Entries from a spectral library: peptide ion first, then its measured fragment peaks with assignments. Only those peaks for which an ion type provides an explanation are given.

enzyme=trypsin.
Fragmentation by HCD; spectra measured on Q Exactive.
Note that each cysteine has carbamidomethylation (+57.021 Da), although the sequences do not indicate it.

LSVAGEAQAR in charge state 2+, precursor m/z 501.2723
143.12 5 internal-VA-CO
158.09 1 y1-NH3
159.11 5 internal-SV-CO
171.11 5 internal-VA
173.13 10 a2
175.12 5 y1
183.11 4 b2-H2O
187.07 1 internal-GE
187.11 8 internal-SV
201.12 15 b2
246.16 2 y2
258.11 2 internal-AGE
258.15 4 internal-SVA
282.18 23 b3-H2O
300.19 5 b3
351.68 1 y7(2+)
371.23 2 b4
374.21 3 y3
445.25 19 y4
574.30 8 y5
614.29 3 y6-NH3
631.32 82 y6
685.33 1 y7-NH3
702.35 100 y7
801.42 32 y8
870.45 1 y9-H2O
888.45 25 y9
Estimated probability: 99%

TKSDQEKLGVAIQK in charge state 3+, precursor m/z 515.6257
129.10 100 y1-H2O
130.09 9 y1-NH3
147.11 18 y1
230.15 19 b2
257.16 8 y2-H2O
258.15 8 y2-NH3
275.17 7 y2
459.29 9 y4
509.62 8 p-H2O(3+)
548.82 7 y10-NH3(2+)
579.31 9 b11(2+)
615.38 45 y6
658.36 87 y12(2+)
728.47 24 y7
Estimated probability: 99%

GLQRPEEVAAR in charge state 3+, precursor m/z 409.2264
143.12 44 a2
158.09 3 y1-NH3
171.11 6 b2
175.12 10 y1
227.10 1 internal-PE
246.16 3 y2
285.17 6 internal-QR
317.19 14 y3
377.20 1 y7-H2O(2+)
386.21 5 y7(2+)
416.26 10 y4
455.74 3 y8-NH3(2+)
464.26 20 y8(2+)
511.27 4 internal-QRPE
519.28 25 y9-H2O(2+)
519.77 24 y9-NH3(2+)
528.28 100 y9(2+)
545.31 7 y5
656.34 1 y6-H2O
674.35 1 y6
753.39 2 y7-H2O
771.40 18 y7
782.41 2 a7
810.41 8 b7
Estimated probability: 99%